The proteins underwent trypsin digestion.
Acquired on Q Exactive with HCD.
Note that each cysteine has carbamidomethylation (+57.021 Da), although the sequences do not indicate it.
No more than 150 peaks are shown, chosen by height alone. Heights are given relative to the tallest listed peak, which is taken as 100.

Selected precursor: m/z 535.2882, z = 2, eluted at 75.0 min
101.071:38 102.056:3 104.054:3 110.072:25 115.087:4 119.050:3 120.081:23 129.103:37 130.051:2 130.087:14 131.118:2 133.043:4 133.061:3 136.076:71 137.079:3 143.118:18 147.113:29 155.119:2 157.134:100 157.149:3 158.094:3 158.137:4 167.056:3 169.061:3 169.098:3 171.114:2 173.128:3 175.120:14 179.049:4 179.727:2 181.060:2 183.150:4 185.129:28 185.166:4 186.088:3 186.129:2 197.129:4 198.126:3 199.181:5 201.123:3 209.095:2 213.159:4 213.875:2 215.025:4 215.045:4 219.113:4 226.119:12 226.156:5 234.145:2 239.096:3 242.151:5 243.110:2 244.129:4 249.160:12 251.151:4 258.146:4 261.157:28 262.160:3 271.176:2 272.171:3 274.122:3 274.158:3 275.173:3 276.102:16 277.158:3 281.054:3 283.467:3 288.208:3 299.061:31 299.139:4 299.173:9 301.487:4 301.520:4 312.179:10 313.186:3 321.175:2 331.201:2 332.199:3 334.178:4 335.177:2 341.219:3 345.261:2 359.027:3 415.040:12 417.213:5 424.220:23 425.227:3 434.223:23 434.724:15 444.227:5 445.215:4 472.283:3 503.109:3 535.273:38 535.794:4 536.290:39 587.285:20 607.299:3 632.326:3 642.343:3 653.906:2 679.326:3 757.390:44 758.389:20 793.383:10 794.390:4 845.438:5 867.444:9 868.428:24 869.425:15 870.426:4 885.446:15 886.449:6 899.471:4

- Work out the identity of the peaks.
  imm. Q at 101.071, y1-H2O at 129.103, y1-NH3 at 130.087, imm. Y at 136.076, imm. Y M+1 at 137.079, internal GL-CO at 143.118, y1 at 147.113, a2 at 157.134, internal QG-CO at 158.094, a2 M+1 at 158.137, internal GL at 171.114, b2 at 185.129, internal QG at 186.088, internal LQ at 242.151, y2-NH3 at 244.129, internal LY-CO at 249.160, y2 at 261.157, y2 M+1 at 262.160, internal LY at 277.158, internal LQG at 299.173, internal GLY at 334.178, y3 at 424.220, y3 M+1 at 425.227, y4 at 587.285, y6 at 757.390, y6 M+1 at 758.389, y7-NH3 at 868.428, y7-NH3 M+1 at 869.425, y7-NH3 M+2 at 870.426, y7 at 885.446, y7 M+1 at 886.449

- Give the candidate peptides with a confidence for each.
  ALQGLYYNK
P(correct): 99%

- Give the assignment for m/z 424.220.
  The identity of the m/z 424.220 peak is y3: the last 3 residues (YNK), charge 1+.

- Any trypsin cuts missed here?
  No site was missed.

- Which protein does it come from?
  Cohesin subunit SA-2 (STAG2, Q8N3U4, Homo sapiens), residues 350 to 358; number of other genes with the same peptide: 7.

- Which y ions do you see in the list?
  y1, y2, y3, y4, y6 and y7.